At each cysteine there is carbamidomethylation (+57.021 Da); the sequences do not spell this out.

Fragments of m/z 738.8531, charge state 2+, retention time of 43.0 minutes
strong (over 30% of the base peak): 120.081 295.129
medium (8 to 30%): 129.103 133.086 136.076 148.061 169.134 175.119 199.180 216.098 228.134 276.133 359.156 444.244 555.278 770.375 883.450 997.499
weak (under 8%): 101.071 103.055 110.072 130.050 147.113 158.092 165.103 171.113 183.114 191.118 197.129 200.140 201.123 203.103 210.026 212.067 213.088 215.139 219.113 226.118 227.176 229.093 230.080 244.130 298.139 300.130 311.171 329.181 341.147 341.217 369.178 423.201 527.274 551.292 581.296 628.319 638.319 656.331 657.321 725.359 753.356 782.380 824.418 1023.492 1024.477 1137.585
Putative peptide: KDDPVTNLNNAFE
Assignment confidence: 0.99
PTMs: none; Molecular formula: C63H97N17O24; Theoretical neutral mass: 1475.6892 Da; Error: +1.6 ppm; Share of listed intensity explained: 63%; Cleavages seen: 9 of 12; Species: Mus musculus; Precursor neutral mass: 1475.692 Da; Residues the ladder does not order: K1-D2, P4-V5, N10-A11
Interpreted peaks: y1 +E 148.06 | y2 +F 295.13 | b2 +KD 244.13 | b3 +D 359.16 | b5 +PV 555.28 | b6 +T 656.33 | b7 +N 770.38 | b8 +L 883.45 | b9 +N 997.50 | y1-H2O 130.05 | b2-H2O 226.12 | b3-H2O 341.15 | b6-H2O 638.32 | internal PV-CO 169.13 | internal VT-H2O 183.11 | internal AF-CO 191.12 | internal PV 197.13 | internal NL-CO 200.14 | internal VT 201.12 | internal DP 213.09 | internal TN 216.10 | internal AF 219.11 | internal NL 228.13 | internal NN 229.09 | internal NNA 300.13 | internal TNL-H2O 311.17 | internal TNL 329.18 | imm F 120.08

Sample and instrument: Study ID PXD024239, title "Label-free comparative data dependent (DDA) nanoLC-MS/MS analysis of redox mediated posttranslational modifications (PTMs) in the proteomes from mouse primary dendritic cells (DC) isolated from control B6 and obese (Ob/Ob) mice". The origin of the sample is Mus musculus. Proteolysis was carried out with trypsin. The mass spectrometer was Q Exactive HF.